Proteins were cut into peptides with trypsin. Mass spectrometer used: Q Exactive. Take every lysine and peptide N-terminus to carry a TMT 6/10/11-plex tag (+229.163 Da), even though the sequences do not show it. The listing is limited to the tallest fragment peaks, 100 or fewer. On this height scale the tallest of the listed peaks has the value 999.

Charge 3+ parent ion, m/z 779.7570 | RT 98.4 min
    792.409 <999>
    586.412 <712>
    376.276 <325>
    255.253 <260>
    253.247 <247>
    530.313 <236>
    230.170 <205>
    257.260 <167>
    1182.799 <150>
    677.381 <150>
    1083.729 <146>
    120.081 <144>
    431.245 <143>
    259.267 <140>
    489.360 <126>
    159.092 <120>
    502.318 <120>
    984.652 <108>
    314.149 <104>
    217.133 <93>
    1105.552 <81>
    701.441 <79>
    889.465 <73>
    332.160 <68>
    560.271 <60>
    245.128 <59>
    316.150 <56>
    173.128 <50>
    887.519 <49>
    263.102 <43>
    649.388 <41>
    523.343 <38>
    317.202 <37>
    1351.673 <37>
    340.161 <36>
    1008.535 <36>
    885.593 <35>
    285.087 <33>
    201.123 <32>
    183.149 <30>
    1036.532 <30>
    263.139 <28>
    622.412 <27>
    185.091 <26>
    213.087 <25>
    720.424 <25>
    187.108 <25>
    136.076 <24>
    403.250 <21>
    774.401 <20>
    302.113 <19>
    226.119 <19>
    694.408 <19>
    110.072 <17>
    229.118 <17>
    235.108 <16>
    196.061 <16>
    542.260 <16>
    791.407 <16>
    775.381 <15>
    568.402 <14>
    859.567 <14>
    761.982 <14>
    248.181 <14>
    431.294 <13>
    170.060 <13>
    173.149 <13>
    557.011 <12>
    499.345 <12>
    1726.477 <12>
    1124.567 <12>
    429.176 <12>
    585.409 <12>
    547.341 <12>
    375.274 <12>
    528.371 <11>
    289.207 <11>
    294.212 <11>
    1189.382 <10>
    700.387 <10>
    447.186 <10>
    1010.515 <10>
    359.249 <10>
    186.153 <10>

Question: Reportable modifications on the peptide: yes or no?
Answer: Modifications to report: none.

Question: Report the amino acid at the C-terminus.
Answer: Lysine, K.

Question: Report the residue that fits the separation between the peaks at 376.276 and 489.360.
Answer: Peak-to-peak difference 113.084; matches leucine or isoleucine (L/I), residue mass 113.084.

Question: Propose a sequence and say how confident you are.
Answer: SNVFDPFSLDVWDPLK
Confidence: near certain, 99%
Alternative assignments: -

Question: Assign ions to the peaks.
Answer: immonium F (120.081); immonium W (159.092); int. SL-CO (173.128); int. DP-CO (185.091); int. SL (201.123); int. DP (213.087); int. PF-CO (217.133); int. LD (229.118); intact tag (230.170); int. FS (235.108); int. PF (245.128); int. FD (263.102); a1 (289.207); int. WD (302.113); int. PFS-H2O (314.149); int. SLD (316.150); b1 (317.202); int. PFS (332.160); y1-NH3 (359.249); y1 (376.276); a2 (403.250); b2 (431.245); int. DPFS (447.186); y2 (489.360); a3 (502.318); b3 (530.313); int. PFSLD (560.271); y3-H2O (568.402); y3 (586.412); a4 (649.388); b4 (677.381); y4 (701.441); b5-H2O (774.401); b5-NH3 (775.381); b5 (792.409); y5 (887.519); b6 (889.465); a7 (1008.535); b7 (1036.532); b8-H2O (1105.552); b10 (1351.673)

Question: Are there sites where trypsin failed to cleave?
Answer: Missed sites: 0.

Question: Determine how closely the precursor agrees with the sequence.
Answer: Error +1.4 ppm vs. calculated m/z 779.7559.